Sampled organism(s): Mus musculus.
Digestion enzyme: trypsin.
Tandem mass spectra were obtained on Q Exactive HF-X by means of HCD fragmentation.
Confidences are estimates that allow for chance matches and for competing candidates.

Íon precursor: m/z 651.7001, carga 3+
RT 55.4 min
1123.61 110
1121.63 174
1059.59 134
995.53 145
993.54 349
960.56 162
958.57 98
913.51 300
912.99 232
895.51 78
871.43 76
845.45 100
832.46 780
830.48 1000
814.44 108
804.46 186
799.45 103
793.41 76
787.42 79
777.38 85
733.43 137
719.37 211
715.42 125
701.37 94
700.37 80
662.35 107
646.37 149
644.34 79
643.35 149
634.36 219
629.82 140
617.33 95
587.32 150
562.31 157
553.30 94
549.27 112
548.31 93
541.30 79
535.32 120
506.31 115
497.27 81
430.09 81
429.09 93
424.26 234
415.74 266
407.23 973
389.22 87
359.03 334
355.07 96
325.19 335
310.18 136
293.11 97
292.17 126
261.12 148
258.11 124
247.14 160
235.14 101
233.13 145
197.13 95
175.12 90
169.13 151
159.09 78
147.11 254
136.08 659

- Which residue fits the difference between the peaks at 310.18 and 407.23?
  Subtraction gives 97.05, which matches the residue mass of proline (P) (97.05).

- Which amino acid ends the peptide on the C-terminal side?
  Lysine, written K.

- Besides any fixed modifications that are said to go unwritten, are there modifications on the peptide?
  The answer is no.

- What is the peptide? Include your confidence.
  {"KYGEALGIKYPVQVPYK": 0.99}

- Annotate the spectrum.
  136.08 -> Imm-Y, 147.11 -> y_1, 169.13 -> int. PV-CO, 197.13 -> int. PV, 233.13 -> int. YP-CO, 258.11 -> int. GEA, 261.12 -> int. YP, 292.17 -> b_2, 310.18 -> y_2, 325.19 -> int. PVQ, 389.22 -> y_3-H2O, 407.23 -> y_3, 415.74 -> y_7++, 424.26 -> int. PVQV, 497.27 -> y_8++, 549.27 -> b_5, 553.30 -> b_10-H2O++, 562.31 -> b_10++, 617.33 -> y_5-NH3, 644.34 -> b_6-H2O, 662.35 -> b_6, 719.37 -> b_7, 804.46 -> a_8, 814.44 -> b_8-H2O, 830.48 -> y_7, 832.46 -> b_8, 912.99 -> y_16++, 993.54 -> y_8, 1121.63 -> y_9, 1123.61 -> b_10

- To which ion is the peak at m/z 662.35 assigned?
  The peak at m/z 662.35 is the ion b_6, which here means the first 6 residues (KYGEAL), charge 1+.